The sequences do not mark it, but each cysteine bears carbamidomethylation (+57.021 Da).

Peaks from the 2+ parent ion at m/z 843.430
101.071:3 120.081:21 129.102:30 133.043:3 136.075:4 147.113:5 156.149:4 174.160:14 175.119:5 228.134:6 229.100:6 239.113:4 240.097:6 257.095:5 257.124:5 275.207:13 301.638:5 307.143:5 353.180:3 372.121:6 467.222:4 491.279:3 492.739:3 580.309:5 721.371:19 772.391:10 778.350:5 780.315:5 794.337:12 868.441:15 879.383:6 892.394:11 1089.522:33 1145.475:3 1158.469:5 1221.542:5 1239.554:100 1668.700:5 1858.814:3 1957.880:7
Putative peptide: QQINLPIVDQETCK
Conf.: highly likely, 90%
Alternative assignments: -
Calculated monoisotopic mass: 1684.8454 Da; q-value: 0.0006; Termini: one end was not made by the enzyme; Residues the ladder does not order: I3-L5, P6-I7, D9-T12
What each peak is: 101.071 a1+ | 129.102 y1-H2O+ | 133.043 imm(C(cam)) | 147.113 y1+ | 239.113 b2-H2O+ | 240.097 b2-NH3+ | 257.124 b2+ | 307.143 y2+ | 353.180 b3-NH3+ | 467.222 b4-NH3+ | 580.309 b5-NH3+ | 780.315 y6+ | 879.383 y7+ | 1089.522 y9+

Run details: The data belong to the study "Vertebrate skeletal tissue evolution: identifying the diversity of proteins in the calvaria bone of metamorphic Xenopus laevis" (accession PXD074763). The sample comes from Xenopus laevis. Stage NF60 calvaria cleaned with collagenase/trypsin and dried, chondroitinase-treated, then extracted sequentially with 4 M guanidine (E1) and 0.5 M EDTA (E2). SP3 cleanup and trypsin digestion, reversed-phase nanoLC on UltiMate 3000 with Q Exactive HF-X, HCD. Sample details: material: calvaria bone (frontoparietal); time: stage NF60 (metamorphic tadpole). The enzyme used for digestion was trypsin. Source instrument: Q Exactive HF-X. Charge deconvolution was applied to those fragments whose charge was readable.